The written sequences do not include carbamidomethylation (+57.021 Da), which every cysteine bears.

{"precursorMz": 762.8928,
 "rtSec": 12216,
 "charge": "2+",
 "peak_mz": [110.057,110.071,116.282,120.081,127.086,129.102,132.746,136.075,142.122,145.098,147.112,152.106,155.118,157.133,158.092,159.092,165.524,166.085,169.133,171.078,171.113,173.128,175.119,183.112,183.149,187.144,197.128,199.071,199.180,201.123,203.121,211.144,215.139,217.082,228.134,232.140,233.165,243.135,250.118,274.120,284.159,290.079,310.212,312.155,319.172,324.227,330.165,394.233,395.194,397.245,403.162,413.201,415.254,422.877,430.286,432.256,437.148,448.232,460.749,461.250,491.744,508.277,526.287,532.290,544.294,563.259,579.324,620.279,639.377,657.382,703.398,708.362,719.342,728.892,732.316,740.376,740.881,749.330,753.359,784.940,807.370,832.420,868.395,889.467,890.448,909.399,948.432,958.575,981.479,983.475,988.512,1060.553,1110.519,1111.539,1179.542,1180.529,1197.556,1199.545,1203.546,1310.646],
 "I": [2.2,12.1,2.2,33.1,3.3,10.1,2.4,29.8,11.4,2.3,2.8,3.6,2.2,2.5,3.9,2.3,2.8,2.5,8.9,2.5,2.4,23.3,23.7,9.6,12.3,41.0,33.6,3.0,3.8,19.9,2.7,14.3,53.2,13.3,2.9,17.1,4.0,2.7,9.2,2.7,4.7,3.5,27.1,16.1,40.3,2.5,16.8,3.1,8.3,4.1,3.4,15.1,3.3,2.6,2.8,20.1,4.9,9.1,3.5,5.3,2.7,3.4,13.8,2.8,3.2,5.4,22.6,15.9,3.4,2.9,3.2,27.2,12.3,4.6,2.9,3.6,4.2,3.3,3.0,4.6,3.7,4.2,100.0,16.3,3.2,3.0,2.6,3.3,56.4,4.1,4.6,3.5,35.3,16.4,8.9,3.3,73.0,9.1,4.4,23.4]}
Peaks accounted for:
imm(F) 120.081
y1-NH3 158.092
internal-LS-CO 173.128
y1 175.119
internal-LS-H2O 183.112
a2 187.144
b2-H2O 197.128
internal-SE-H2O 199.071
internal-LS 201.123
b2 215.139
internal-SE 217.082
y2 232.140
internal-EI 243.135
internal-IC 274.120
internal-CE 290.079
b3-H2O 310.212
internal-LSE-H2O 312.155
y3 319.172
internal-LSE 330.165
b4-H2O 397.245
internal-EIC 403.162
b4 415.254
y4 432.256
internal-CEF 437.148
b5-H2O 526.287
b5 544.294
y5 579.324
b6-H2O 639.377
b6 657.382
y6 708.362
y7 868.395
y8 981.479
y9 1110.519
y10-H2O 1179.542
y10-NH3 1180.529
y10 1197.556
y11 1310.646
Proposed sequence: LTLSEICEFISGR (prob. 99%)
Mods: only the fixed ones | Formula: C66H109N17O22S | Theoretical neutral mass: 1523.7654 Da | Precursor error: +3.7 ppm | Share of listed intensity explained: 68% | Cleavages seen: 11 of 12 | Measured neutral mass: 1523.771 Da

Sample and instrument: The sample analysed here came from Homo sapiens. Conditions of this sample: strain: LoVo. enzyme=trypsin. Fragmentation by HCD.